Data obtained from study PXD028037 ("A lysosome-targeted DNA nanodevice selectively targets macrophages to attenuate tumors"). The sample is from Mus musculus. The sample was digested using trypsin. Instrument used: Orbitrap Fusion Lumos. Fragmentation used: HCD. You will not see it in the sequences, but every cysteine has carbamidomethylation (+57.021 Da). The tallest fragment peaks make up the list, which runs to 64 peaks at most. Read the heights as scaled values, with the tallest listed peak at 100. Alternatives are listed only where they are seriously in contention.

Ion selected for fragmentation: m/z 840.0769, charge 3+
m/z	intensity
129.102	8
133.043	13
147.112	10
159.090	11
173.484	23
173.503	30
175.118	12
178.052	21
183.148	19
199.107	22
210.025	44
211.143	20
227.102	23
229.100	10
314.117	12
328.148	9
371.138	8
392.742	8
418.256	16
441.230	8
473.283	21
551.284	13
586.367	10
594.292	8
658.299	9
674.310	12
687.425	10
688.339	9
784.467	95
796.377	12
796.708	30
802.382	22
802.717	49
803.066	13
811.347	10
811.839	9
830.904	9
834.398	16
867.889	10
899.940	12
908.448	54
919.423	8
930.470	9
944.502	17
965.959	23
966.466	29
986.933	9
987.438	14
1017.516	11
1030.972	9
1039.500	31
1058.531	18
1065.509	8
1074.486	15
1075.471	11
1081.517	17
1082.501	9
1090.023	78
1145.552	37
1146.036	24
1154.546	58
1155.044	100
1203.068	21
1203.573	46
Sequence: LPETFDAREQWSNCPTIGQIR (0.99)
Mods: only the fixed ones
Elemental formula: C109H168N32O35S
Error: +0.7 ppm
Share of listed intensity explained: 71%
Bonds covered: 16 of 20
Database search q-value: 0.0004
Taxon: Mus musculus
Precursor neutral mass: 2517.209 Da
Cleavage: one end was not made by the enzyme
Order taken from the database: A7-R8, E9-Q10, G18-I20
Annotation:
m/z 133.043: imm C(cam)
m/z 159.090: imm W
m/z 175.118: y1
m/z 183.148: a2
m/z 199.107: internal-PT
m/z 211.143: b2
m/z 227.102: internal-PE
m/z 328.148: internal-PET
m/z 392.742: y7++
m/z 441.230: b4
m/z 473.283: y4
m/z 586.367: y5
m/z 594.292: b10++
m/z 687.425: y6
m/z 784.467: y7
m/z 802.382: y20+++
m/z 802.717: y20+++ iso1
m/z 834.398: precursor-NH3+++
m/z 867.889: b14++
m/z 899.940: y15-NH3++
m/z 908.448: y15++
m/z 930.470: b8
m/z 944.502: y8
m/z 965.959: y16++
m/z 966.466: y16++ iso1
m/z 1030.972: y17-NH3++
m/z 1039.500: y17++
m/z 1058.531: y9
m/z 1081.517: y18-NH3++
m/z 1090.023: y18++
m/z 1145.552: y10
m/z 1146.036: y19-NH3++
m/z 1154.546: y19++
m/z 1155.044: y19++ iso1
m/z 1203.068: y20++
m/z 1203.573: y20++ iso1